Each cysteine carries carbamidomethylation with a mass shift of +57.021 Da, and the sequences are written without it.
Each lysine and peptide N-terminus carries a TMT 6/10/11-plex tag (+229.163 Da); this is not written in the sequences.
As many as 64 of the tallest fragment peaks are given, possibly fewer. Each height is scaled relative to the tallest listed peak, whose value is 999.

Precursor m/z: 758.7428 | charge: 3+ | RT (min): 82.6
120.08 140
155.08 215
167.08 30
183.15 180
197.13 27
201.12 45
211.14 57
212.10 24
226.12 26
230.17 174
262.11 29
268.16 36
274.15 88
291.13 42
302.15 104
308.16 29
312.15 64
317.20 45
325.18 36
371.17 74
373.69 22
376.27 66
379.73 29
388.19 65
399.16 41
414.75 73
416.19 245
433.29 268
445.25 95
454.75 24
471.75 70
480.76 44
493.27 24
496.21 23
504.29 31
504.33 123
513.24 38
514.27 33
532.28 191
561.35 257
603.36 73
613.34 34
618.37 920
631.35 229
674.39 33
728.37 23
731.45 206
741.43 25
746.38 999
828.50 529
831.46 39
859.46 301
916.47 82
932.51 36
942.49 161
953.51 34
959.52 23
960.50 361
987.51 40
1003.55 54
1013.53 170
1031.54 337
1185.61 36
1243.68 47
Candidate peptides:
* SQSVDITAPGFNPLGGAGK (confidence 99%)
Formula: C95[13C]8H166N24[15N]2O31
Theoretical neutral mass: 2273.2421 Da
Bond coverage: 16 of 18
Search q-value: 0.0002
Protein match: Oxidation resistance protein 1 (Oxr1, Q4KMM3)
Protein positions: 13-31
Organism: Mus musculus
Neutral mass: 2273.207 Da
Residues the ladder does not order: P9-G10, F11-N12
What each peak is: 376.27 y1 | 433.29 y2 | 504.33 y3 | 561.35 y4 | 618.37 y5 | 731.45 y6 | 828.50 y7 | 414.75 y7 2+ | 1243.68 y11 | 317.20 b1 | 445.25 b2 | 532.28 b3 | 631.35 b4 | 746.38 b5 | 859.46 b6 | 960.50 b7 | 1031.54 b8 | 1185.61 b10 | 514.27 b3-H2O | 613.34 b4-H2O | 728.37 b5-H2O | 1013.53 b8-H2O | 504.29 a3 | 603.36 a4 | 831.46 a6 | 932.51 a7 | 1003.55 a8 | 155.08 internal-PG | 183.15 internal-PL-CO | 211.14 internal-PL | 212.10 internal-NP | 226.12 internal-APG | 262.11 internal-FN | 268.16 internal-PLG | 302.15 internal-PGF | 325.18 internal-NPL | 416.19 internal-PGFN | 513.24 internal-PGFNP | 120.08 Imm-F | 230.17 tag ion

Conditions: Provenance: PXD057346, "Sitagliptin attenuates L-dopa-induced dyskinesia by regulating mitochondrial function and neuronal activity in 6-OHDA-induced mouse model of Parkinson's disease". Origin (species): Mus musculus. Recorded for this sample: run type: fraction series; material: striatum; mixed conditions: vehicle + L-dopa and sitagliptin + L-dopa; fraction: fraction 09. Peptides were generated by digestion with trypsin. Peptides were fragmented with HCD and the spectra were recorded on Orbitrap Exploris 240.